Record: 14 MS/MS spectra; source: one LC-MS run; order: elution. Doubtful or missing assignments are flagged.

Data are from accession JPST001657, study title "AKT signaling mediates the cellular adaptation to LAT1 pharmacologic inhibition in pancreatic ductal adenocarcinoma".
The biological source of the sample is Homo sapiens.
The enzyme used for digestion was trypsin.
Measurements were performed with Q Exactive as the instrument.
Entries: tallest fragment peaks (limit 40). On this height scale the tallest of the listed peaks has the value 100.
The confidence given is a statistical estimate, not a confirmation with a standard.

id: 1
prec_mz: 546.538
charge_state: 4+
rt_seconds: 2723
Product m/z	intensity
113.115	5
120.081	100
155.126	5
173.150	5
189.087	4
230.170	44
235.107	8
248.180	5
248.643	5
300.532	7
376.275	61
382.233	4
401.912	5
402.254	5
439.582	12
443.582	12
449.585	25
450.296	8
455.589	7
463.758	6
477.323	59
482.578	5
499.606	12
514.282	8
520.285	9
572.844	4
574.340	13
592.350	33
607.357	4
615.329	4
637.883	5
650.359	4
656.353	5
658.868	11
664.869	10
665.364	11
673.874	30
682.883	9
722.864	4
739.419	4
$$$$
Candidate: [+229.1629]-RK[+229.1629]SS[+79.9663]TSGSDFDTK[+229.1629], weak; or [+229.1629]-RK[+229.1629]S[+79.9663]STSGSDFDTK[+229.1629], very weak; or [+229.1629]-RK[+229.1629]SSTS[+79.9663]GSDFDTK[+229.1629], very weak
Same sequence; the site is what is uncertain.
Precursor neutral mass: 2182.123 Da
Peak assignments (top candidate):
120.081,immonium F
189.087,internal TS
230.170,intact tag
376.275,y1
450.296,b4-H3PO4++
477.323,y2
572.844,b7-H3PO4++
574.340,y3-H2O
592.350,y3
673.874,b9-H3PO4++
722.864,b9++
739.419,y4

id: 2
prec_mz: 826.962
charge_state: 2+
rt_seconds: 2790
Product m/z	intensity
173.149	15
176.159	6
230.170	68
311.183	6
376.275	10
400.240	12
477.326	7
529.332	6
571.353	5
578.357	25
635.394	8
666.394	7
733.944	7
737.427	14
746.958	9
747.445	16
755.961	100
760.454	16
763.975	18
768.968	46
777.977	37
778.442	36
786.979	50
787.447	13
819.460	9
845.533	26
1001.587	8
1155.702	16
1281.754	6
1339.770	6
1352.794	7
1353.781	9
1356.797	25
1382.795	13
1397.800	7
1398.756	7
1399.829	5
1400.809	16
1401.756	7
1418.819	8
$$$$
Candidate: [+229.1629]-TS[+79.9663]PGRPLGTTK[+229.1629], strong; or [+229.1629]-T[+79.9663]SPGRPLGTTK[+229.1629], very weak
Same sequence; the site is what is uncertain.
Mods: a TMT 6/10/11-plex tag on the N-terminus, phosphorylation on S2 and a TMT 6/10/11-plex tag on K11 | Calculated mass: 1651.9064 Da | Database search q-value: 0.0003 | Precursor neutral mass: 1651.909 Da
Peak assignments (top candidate):
230.170,intact tag
376.275,y1
400.240,b2-H3PO4
477.326,y2
578.357,y9++
635.394,y4
777.977,precursor-H3PO4++
845.533,y6
1155.702,y9

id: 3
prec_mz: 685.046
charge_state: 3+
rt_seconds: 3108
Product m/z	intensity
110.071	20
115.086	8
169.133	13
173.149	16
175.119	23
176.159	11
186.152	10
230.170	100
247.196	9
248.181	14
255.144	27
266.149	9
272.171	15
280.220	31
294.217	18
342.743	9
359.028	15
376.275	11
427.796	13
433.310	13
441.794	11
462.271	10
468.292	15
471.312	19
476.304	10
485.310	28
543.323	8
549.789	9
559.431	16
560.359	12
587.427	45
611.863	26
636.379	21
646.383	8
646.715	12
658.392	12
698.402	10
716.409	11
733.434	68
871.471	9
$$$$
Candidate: [+229.1629]-K[+229.1629]PPTSPSS[+79.9663]PPAPVPR, moderate; or [+229.1629]-K[+229.1629]PPTS[+79.9663]PSSPPAPVPR, very weak; or [+229.1629]-K[+229.1629]PPTSPS[+79.9663]SPPAPVPR, very weak
Same sequence; the site is what is uncertain.
Precursor neutral mass: 2052.116 Da
Peak assignments (top candidate):
175.119,y1
230.170,intact tag
255.144,y2-NH3
266.149,internal PPA
272.171,y2
294.217,b1++
342.743,b2++
441.794,b4++
462.271,internal PPAPV
468.292,y4
476.304,b5-H2O++
485.310,b5++
559.431,a1
587.427,b1
611.863,b8-H3PO4++
636.379,y6
716.409,y7-NH3
733.434,y7

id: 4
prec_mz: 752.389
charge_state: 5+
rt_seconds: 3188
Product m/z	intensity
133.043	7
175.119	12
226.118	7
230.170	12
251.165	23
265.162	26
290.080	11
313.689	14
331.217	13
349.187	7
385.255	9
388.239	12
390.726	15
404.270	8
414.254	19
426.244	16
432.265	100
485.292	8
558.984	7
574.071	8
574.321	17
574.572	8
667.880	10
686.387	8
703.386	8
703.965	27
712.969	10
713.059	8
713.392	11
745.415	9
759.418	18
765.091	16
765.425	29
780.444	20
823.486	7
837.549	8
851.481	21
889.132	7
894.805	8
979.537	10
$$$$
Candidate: [+229.1629]-TTPPPGAQC[+57.0215]EVPAS[+79.9663]PQRPSRPGALPEQTRPLR, moderate; or [+229.1629]-TTPPPGAQC[+57.0215]EVPASPQRPS[+79.9663]RPGALPEQTRPLR, very weak
Same sequence; the site is what is uncertain.
Precursor neutral mass: 3756.909 Da
Peak assignments (top candidate):
133.043,immonium C(cam)
175.119,y1
226.118,internal PGA
230.170,intact tag
331.217,b1
349.187,internal PPPG
385.255,y3
404.270,a2
414.254,b2-H2O
432.265,b2
558.984,y15+++
667.880,y12++
780.444,b6
823.486,a7
851.481,b7
979.537,b8

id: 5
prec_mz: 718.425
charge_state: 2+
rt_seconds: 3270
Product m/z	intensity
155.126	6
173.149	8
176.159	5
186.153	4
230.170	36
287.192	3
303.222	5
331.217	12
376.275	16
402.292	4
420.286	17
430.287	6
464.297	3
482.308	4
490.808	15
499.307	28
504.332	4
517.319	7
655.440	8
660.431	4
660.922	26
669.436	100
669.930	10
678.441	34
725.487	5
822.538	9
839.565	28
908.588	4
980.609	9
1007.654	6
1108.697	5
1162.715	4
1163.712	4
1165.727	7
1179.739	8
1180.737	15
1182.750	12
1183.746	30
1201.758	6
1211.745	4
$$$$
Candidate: [+229.1629]-TVS[+79.9663]PPIRK[+229.1629], very strong
Mods: a TMT 6/10/11-plex tag on the N-terminus, phosphorylation on S3 and a TMT 6/10/11-plex tag on K8 | Calculated mass: 1434.8365 Da | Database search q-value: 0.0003 | Precursor neutral mass: 1434.835 Da
Peak assignments:
230.170,intact tag
303.222,a1
331.217,b1
376.275,y1
402.292,a2
420.286,y5++
430.287,b2
464.297,internal PPIR
499.307,b3-H3PO4
504.332,y7-H3PO4++
669.436,precursor-H3PO4++
725.487,y4-NH3
822.538,y5-NH3
839.565,y5
908.588,y6-H3PO4
1007.654,y7-H3PO4

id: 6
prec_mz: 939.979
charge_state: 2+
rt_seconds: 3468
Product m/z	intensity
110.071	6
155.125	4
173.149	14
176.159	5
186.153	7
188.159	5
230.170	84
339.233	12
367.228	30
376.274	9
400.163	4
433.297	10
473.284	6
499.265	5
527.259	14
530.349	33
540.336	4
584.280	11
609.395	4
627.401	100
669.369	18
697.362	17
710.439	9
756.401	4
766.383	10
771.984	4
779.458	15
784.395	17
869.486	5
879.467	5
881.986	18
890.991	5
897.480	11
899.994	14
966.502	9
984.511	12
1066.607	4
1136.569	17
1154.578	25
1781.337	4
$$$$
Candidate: [+229.1629]-HC[+57.0215]GLSLSST[+79.9663]PPGK[+229.1629], strong
Mods: a TMT 6/10/11-plex tag on the N-terminus, carbamidomethylation on C2, phosphorylation on T9 and a TMT 6/10/11-plex tag on K13 | Calculated mass: 1877.9476 Da | Precursor neutral mass: 1877.943 Da
Peak assignments:
110.071,immonium H
230.170,intact tag
339.233,a1
367.228,b1
376.274,y1
433.297,y2
499.265,a2
527.259,b2
530.349,y3
584.280,b3
609.395,y4-H2O
627.401,y4
669.369,a4
697.362,b4
710.439,y5-H3PO4
756.401,a5
766.383,b5-H2O
784.395,b5
869.486,a6
879.467,b6-H2O
890.991,precursor-H3PO4++
897.480,b6
966.502,b7-H2O
984.511,b7
1154.578,b9-H3PO4

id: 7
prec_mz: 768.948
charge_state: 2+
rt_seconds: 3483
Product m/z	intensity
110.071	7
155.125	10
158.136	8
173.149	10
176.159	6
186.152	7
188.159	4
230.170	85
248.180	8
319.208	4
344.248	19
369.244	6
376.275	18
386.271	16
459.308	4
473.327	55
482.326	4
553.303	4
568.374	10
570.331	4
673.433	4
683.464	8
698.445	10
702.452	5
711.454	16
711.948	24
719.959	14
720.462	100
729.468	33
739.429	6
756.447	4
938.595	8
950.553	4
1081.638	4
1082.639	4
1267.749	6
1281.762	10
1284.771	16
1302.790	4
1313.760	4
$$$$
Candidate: [+229.1629]-RLSST[+79.9663]PLPK[+229.1629], weak; or [+229.1629]-RLS[+79.9663]STPLPK[+229.1629], very weak; or [+229.1629]-RLSS[+79.9663]TPLPK[+229.1629], very weak
Same sequence; the site is what is uncertain.
Precursor neutral mass: 1535.881 Da
Peak assignments (top candidate):
230.170,intact tag
376.275,y1
386.271,b1
473.327,y2
482.326,b2-NH3
568.374,b3-H2O
683.464,y4
719.959,precursor-H3PO4++
756.447,b5-H3PO4

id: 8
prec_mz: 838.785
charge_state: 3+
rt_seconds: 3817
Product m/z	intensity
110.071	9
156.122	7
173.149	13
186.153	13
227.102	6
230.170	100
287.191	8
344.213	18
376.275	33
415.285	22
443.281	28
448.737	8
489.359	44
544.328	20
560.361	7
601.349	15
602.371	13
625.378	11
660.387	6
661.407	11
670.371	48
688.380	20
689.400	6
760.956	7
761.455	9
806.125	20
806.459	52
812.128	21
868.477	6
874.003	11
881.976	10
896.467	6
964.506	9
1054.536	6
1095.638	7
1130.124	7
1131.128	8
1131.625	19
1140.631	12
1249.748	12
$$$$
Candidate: [+229.1629]-GGVTGS[+79.9663]PEASISGSK[+229.1629]GDLK[+229.1629], very strong
Mods: a TMT 6/10/11-plex tag on the N-terminus, phosphorylation on S6, a TMT 6/10/11-plex tag on K15 and a TMT 6/10/11-plex tag on K19 | Calculated mass: 2513.3347 Da | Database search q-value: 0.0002 | Precursor neutral mass: 2513.333 Da
Peak assignments:
227.102,internal PE
230.170,intact tag
287.191,b1
344.213,b2
376.275,y1
415.285,a3
443.281,b3
489.359,y2
544.328,b4
601.349,b5
625.378,y8++
661.407,y4
670.371,b6-H3PO4
760.956,y11++
761.455,y11++ iso1
806.125,precursor-H3PO4+++
806.459,precursor-H3PO4+++ iso1
874.003,y13++
896.467,b8-H3PO4
964.506,b17-H3PO4++
1054.536,b10-H3PO4
1249.748,y8

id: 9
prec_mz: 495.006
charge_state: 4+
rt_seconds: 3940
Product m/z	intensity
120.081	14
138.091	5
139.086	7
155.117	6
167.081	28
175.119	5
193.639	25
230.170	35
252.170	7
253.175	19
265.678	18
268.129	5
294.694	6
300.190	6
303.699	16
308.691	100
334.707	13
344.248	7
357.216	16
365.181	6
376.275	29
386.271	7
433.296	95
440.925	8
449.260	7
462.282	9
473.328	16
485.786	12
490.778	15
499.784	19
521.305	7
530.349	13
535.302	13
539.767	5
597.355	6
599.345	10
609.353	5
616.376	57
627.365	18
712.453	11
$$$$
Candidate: [+229.1629]-RFT[+79.9663]PPSTALS[+79.9663]PGK[+229.1629], very strong
Mods: a TMT 6/10/11-plex tag on the N-terminus, phosphorylation on T3, phosphorylation on S10 and a TMT 6/10/11-plex tag on K13 | Calculated mass: 1975.9939 Da | Precursor neutral mass: 1975.995 Da
Peak assignments:
120.081,immonium F
193.639,b1++
230.170,intact tag
265.678,y3++
300.190,y4-H3PO4++
308.691,b3-H3PO4++
357.216,b4-H3PO4++
376.275,y1
386.271,b1
433.296,y2
449.260,b6-H3PO4++
499.784,b7-H3PO4++
530.349,y3
535.302,b8-H3PO4++
539.767,b7-H2O++
616.376,b3-H3PO4
712.453,y5-H3PO4

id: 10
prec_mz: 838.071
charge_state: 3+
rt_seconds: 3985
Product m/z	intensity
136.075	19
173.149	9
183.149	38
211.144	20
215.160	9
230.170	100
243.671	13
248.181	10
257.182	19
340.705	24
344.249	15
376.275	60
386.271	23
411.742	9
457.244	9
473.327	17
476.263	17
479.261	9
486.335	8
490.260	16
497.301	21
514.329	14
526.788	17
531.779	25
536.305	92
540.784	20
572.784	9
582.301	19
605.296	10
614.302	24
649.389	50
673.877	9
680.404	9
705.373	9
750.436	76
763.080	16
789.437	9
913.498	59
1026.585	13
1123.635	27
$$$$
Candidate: [+229.1629]-RQPS[+79.9663]M[+15.9949]SETM[+15.9949]PLYTLC[+57.0215]K[+229.1629], strong
Mods: a TMT 6/10/11-plex tag on the N-terminus, phosphorylation on S4, oxidation on M5, oxidation on M9, carbamidomethylation on C15 and a TMT 6/10/11-plex tag on K16 | Calculated mass: 2511.1979 Da | Precursor neutral mass: 2511.191 Da
Peak assignments:
136.075,immonium Y
183.149,internal PL-CO
211.144,internal PL
230.170,intact tag
340.705,b4-H3PO4++
376.275,y1
386.271,b1
486.335,a2
497.301,b2-NH3
514.329,b2
536.305,y2
572.784,b8-H3PO4++
649.389,y3
680.404,b4-H3PO4
750.436,y4
913.498,y5
1026.585,y6
1123.635,y7

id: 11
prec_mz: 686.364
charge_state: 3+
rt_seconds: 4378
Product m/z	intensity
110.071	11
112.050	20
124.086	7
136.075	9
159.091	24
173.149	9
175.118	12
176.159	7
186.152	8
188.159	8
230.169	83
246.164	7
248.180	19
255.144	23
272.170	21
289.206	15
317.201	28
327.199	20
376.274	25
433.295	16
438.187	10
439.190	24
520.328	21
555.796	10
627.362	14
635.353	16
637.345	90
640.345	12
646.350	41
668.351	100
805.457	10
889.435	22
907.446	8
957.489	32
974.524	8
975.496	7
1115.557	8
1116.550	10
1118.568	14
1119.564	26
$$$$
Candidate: [+229.1629]-GY[+79.9663]VLGETSNLPSPGK[+229.1629], weak; or [+229.1629]-GGAPPPDGTSLIS[+79.9663]RPLGR, very weak; or [+229.1629]-GYVLGETSNLPS[+79.9663]PGK[+229.1629], very weak
Precursor neutral mass: 2056.070 Da
Peak assignments (top candidate):
136.075,immonium Y
230.169,intact tag
376.274,y1
433.295,y2

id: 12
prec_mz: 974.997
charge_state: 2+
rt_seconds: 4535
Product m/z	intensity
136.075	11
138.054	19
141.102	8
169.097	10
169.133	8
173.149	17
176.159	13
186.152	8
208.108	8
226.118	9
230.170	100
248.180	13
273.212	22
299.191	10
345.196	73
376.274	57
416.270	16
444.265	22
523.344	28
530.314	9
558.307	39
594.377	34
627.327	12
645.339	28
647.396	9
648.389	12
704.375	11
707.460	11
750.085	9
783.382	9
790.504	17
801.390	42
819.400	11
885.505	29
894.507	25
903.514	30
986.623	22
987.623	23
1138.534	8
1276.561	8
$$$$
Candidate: [+229.1629]-DVNSSS[+79.9663]PVM[+15.9949]LAFK[+229.1629], moderate; or [+229.1629]-DVNSS[+79.9663]SPVM[+15.9949]LAFK[+229.1629], very weak
Same sequence; the site is what is uncertain.
Precursor neutral mass: 1947.979 Da
Peak assignments (top candidate):
230.170,intact tag
345.196,b1
376.274,y1
416.270,a2
444.265,b2
523.344,y2
530.314,a3
558.307,b3
594.377,y3
627.327,b4-H2O
645.339,b4
704.375,y11-H3PO4++
707.460,y4
790.504,y5-CH4SO
801.390,b6-H3PO4
986.623,y7-CH4SO
987.623,y7-CH4SO iso1

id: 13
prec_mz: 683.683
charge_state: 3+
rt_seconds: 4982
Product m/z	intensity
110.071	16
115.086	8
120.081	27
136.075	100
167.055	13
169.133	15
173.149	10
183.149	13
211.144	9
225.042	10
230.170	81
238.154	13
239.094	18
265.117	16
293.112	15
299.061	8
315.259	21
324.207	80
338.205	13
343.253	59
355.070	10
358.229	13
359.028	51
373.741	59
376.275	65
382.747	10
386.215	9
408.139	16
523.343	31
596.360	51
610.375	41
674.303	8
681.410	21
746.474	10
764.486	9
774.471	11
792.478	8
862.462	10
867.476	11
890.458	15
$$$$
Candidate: [+229.1629]-LPSS[+79.9663]PVYEDAASFK[+229.1629], moderate; or [+229.1629]-LPS[+79.9663]SPVYEDAASFK[+229.1629], very weak
Same sequence; the site is what is uncertain.
Precursor neutral mass: 2048.027 Da
Peak assignments (top candidate):
120.081,immonium F
136.075,immonium Y
230.170,intact tag
265.117,internal YE-CO
293.112,internal YE
315.259,a1
343.253,b1
376.275,y1
408.139,internal YED
523.343,y2
596.360,b4-H3PO4
610.375,y3
681.410,y4
792.478,b6-H3PO4
862.462,a6
867.476,y6
890.458,b6

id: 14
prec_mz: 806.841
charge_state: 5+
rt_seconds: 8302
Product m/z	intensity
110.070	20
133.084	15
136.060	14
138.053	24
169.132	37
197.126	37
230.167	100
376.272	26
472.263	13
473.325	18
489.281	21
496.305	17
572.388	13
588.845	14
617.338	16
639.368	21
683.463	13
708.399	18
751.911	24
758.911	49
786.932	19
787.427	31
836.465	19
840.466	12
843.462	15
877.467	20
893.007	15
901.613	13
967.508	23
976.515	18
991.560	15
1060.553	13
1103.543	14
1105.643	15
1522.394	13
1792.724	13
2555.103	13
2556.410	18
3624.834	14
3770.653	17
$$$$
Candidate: [+229.1629]-STAQQELDGK[+229.1629]PAS[+79.9663]PTPVIVASHTANK[+229.1629]EEK[+229.1629], strong; or [+229.1629]-STAQQELDGK[+229.1629]PASPT[+79.9663]PVIVASHTANK[+229.1629]EEK[+229.1629], very weak
Same sequence; the site is what is uncertain.
Mods: a TMT 6/10/11-plex tag on the N-terminus, a TMT 6/10/11-plex tag on K10, phosphorylation on S13, a TMT 6/10/11-plex tag on K26 and a TMT 6/10/11-plex tag on K29 | Calculated mass: 4029.1595 Da | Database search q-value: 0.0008 | Precursor neutral mass: 4029.169 Da
Peak assignments (top candidate):
110.070,immonium H
230.167,intact tag
376.272,y1
472.263,y8+++
489.281,b3
496.305,y4++
588.845,y6++
617.338,b4
639.368,y7++
758.911,b10++
786.932,y10++
787.427,y10++ iso1
836.465,y11++
877.467,b13-H3PO4++
893.007,y12++
976.515,b15-H3PO4++
1105.643,y5